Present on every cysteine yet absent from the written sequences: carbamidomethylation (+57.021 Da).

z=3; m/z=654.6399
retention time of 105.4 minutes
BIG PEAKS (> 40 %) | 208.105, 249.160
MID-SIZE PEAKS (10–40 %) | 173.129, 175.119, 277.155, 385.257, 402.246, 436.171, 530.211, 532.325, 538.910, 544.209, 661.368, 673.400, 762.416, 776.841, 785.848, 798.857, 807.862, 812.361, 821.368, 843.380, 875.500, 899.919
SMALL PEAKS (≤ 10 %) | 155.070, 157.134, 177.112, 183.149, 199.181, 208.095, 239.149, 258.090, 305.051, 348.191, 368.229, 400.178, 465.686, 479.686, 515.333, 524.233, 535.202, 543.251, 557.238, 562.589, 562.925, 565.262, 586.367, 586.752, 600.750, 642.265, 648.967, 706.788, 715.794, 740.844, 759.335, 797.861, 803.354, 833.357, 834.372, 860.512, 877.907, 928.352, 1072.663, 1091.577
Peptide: YIAPCLDSELTEFPLR, carrying a calcium ion in place of two protons (+37.947 Da) at an undetermined site (probable, 90%)
From protein: SPARC (Sparc, P07214)
Protein positions: 150-165
Species: Mus musculus
Marked peaks: a2 at 249.160, b2 at 277.155, y6 at 762.416, y1 at 175.119, y4 at 532.325, y14++ at 843.380, y13++ at 807.862, y3 at 385.257, y5 at 661.368, y7 at 875.500, y13+++ at 538.910, y13-H2O++ at 798.857, y15++ at 899.919, y14-H2O++ at 834.372, y14+++ iso1 at 562.925, y14+++ at 562.589, y3-NH3 at 368.229, int(PC) at 258.090, b3 at 348.191, y9 at 1091.577, prec-NH3+++ at 648.967, y12++ at 759.335

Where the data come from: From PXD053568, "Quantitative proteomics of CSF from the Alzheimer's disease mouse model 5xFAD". The sample was obtained from Mus musculus. Protein cleavage by trypsin. Fragmentation was carried out by HCD, with Q Exactive HF as the instrument.